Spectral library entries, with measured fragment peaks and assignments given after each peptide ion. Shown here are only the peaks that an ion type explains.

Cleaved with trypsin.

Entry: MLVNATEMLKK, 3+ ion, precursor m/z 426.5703
{102.06, 14%} Imm-E,
{104.05, 79%} Imm-M,
{129.10, 95%} y1-H2O,
{130.09, 28%} y1-NH3,
{147.11, 54%} y1,
{185.16, 44%} LV-CO internal,
{186.12, 11%} VN-CO internal,
{213.16, 15%} LV internal,
{214.12, 16%} VN internal,
{217.14, 100%} a2,
{245.13, 23%} b2,
{275.21, 12%} y2,
{467.76, 12%} y8++,
{517.29, 17%} y9++,
{519.33, 11%} y4,
{648.37, 16%} y5,
{749.42, 22%} y6,
{820.46, 20%} y7,
{934.50, 25%} y8
Assignment confidence: near certain

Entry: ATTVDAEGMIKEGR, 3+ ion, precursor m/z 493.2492
{145.10, 48%} a2,
{155.08, 13%} b2-H2O,
{159.08, 9%} DA-CO internal,
{173.09, 37%} b2,
{173.13, 75%} TV-CO internal,
{183.11, 12%} TV-H2O internal,
{187.07, 12%} DA internal,
{201.12, 22%} TV internal,
{215.10, 7%} VD internal,
{232.14, 23%} y2,
{256.13, 23%} b3-H2O,
{316.15, 9%} TVD internal,
{361.18, 15%} y3,
{395.71, 28%} y7++,
{460.24, 13%} y8++,
{489.28, 29%} y4,
{495.75, 33%} y9++,
{553.27, 100%} y10++,
{602.36, 27%} y5,
{602.80, 43%} y11++,
{653.33, 34%} y12++,
{733.40, 8%} y6,
{790.42, 44%} y7,
{919.47, 20%} y8,
{990.51, 16%} y9,
{1105.53, 31%} y10
Assignment confidence: near certain

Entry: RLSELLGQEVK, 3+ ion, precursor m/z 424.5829
{101.07, 12%} Imm-Q,
{102.06, 18%} Imm-E,
{129.10, 85%} y1-H2O,
{130.09, 21%} y1-NH3,
{147.11, 50%} y1,
{246.18, 17%} y2,
{315.13, 20%} GQE internal,
{458.27, 12%} a4,
{486.27, 100%} b4,
{560.30, 77%} y5,
{571.36, 18%} a5,
{599.35, 85%} b5,
{673.39, 33%} y6
Assignment confidence: near certain